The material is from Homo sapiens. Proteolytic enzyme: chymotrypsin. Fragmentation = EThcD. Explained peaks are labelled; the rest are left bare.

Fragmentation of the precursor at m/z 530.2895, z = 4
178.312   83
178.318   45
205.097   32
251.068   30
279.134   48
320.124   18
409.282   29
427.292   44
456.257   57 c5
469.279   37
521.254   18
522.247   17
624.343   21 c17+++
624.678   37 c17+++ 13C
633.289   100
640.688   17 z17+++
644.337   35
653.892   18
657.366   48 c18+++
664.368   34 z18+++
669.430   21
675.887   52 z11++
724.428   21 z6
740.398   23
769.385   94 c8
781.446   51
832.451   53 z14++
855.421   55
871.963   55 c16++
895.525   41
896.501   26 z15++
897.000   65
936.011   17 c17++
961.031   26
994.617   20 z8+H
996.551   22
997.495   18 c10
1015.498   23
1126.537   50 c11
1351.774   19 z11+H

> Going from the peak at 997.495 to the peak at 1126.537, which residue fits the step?
They sit 129.042 apart, and that matches glutamate (E) (residue mass 129.043).

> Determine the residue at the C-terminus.
F (phenylalanine).

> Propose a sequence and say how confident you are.
(-17.03)-QAAGKSPEDLERLLPHKVF
Confidence: firm

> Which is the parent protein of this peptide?
Glucose-6-phosphate isomerase (GPI, P06744), residues 450 to 468.

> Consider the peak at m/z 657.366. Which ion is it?
That peak, m/z 657.366, is c18+++: the first 18 residues (QAAGKSPEDLERLLPHKV), charge 3+.